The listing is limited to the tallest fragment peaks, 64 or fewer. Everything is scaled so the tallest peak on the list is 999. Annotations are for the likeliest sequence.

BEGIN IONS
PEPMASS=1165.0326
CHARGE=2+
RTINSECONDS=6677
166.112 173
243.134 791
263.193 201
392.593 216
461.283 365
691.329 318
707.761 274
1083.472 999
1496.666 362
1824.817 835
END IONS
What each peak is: 461.283 is y4, 1083.472 is y10, 1496.666 is y14, 1824.817 is y18, 243.134 is b2 +LE, 691.329 is b6
First choice: LEYVGEAAANLDGGYDDDKTGR
Assignment confidence: 0.90
Mods: none | Molecular formula: C98H149N27O39 | Error: +0.0 ppm | Intensity explained: 81% | Cleavages seen: 6 of 21

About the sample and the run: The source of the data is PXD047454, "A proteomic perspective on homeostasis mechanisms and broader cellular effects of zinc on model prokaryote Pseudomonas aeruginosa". The sample was sourced from Pseudomonas aeruginosa PAO1. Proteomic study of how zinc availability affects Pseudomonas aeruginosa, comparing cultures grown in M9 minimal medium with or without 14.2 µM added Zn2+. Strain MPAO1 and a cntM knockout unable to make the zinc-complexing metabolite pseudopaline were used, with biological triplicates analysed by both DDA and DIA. Conditions of this sample: material: cells; medium: M9 minimal medium; time: 16 h (mid-log phase). The enzyme used for digestion was trypsin. The instrument was Q Exactive.